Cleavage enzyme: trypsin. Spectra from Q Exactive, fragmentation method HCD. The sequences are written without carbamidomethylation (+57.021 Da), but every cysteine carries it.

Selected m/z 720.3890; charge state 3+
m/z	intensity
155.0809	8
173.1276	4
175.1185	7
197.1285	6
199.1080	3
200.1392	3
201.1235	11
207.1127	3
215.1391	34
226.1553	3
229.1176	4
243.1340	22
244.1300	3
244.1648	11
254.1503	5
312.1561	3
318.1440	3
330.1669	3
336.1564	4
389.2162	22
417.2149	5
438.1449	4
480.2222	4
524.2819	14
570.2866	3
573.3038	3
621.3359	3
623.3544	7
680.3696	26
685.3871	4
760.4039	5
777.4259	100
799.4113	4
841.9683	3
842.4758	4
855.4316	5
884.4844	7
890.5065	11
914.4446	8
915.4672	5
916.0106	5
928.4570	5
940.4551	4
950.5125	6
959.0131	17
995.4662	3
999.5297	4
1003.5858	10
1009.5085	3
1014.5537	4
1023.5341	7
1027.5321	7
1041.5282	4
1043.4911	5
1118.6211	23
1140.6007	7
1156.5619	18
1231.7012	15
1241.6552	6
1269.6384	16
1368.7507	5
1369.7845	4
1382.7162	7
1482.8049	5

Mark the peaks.
175.12  y1
524.28  y4
623.35  y5
680.37  y6
777.43  y7
389.22  y7²⁺
890.51  y8
1003.59  y9
1118.62  y10
1231.70  y11
1368.75  y12
1482.80  y13
841.97  y15²⁺
959.01  y17²⁺
1023.53  y18²⁺
243.13  b2
330.17  b3
928.46  b8
1041.53  b9
1156.56  b10
1269.64  b11
1382.72  b12
760.40  y7-NH3
950.51  y17-NH3²⁺
312.16  b3-H2O
215.14  a2
1241.66  a11
155.08  int PG
173.13  int TV-CO
201.12  int TV
229.12  int LD
254.15  int PGV
318.14  int SFT-H2O
336.16  int SFT
417.21  int PGVY
480.22  int NHLD
842.48  y15²⁺ iso1

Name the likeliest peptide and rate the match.
IESFTVNHLDLLPGVYVSR
Est. probability: 0.99